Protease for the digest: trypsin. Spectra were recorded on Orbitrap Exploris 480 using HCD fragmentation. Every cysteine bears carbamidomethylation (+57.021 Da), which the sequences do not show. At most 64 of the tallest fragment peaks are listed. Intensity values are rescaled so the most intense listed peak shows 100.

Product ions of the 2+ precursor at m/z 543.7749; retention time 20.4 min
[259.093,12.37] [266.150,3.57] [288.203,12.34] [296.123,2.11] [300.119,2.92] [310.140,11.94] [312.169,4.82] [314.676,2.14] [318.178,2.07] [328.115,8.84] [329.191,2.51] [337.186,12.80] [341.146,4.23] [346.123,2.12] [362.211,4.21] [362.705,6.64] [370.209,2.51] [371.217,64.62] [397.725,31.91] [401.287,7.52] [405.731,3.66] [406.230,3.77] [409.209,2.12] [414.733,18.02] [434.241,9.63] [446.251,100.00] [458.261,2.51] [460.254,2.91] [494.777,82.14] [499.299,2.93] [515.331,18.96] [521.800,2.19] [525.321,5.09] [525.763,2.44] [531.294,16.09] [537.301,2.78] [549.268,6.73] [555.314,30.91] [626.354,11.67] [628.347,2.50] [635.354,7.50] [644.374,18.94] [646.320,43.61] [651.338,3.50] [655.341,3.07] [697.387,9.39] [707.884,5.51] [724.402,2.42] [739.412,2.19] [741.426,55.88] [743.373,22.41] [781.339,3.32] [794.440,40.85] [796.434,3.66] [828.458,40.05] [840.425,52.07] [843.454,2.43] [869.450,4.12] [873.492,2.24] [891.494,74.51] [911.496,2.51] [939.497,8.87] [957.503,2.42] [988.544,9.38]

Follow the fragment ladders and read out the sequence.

The precursor m/z of 543.7749 at charge 2+ translates to a neutral mass of 1085.535 Da.

y-ion series, C-terminus onward, starting at 19.018 (water plus a proton):
y2 288.203: +269.185 = a gap that may be L/I + R (this step gives no order)
y3 401.287: +113.084 = L/I
y4 515.331: +114.044 = N
y5 644.374: +129.043 = E
y6 741.426: +97.052 = P
y7 828.458: +87.032 = S
y8 957.503: +129.045 = E
The gap from the last y ion to the whole peptide (MH+) is 129.04, which corresponds to E

b series from the N-terminal end, starting value H+ (1.007):
b2 259.093: +258.086 = perhaps E + E
b3 346.123: +87.030 = S

Result: EESPENL(269.185 Da), incomplete where a mass is shown. I and L are not distinguished.

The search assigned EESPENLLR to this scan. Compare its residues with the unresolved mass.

269.185: LR, 269.185 by calculation
Calculated mass 1085.535 Da; observed 1085.535 Da.

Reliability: firm, 99%
Explained peaks:
288.203 y2
401.287 y3
515.331 y4
644.374 y5
741.426 y6
371.217 y6²⁺
828.458 y7
414.733 y7²⁺
957.503 y8
259.093 b2
346.123 b3
724.402 y6-NH3
362.211 y6-H2O²⁺
362.705 y6-NH3²⁺
405.731 y7-H2O²⁺
939.497 y8-H2O
328.115 b3-H2O
781.339 b7-H2O
341.146 int. PEN
406.230 y7-H2O²⁺ 13C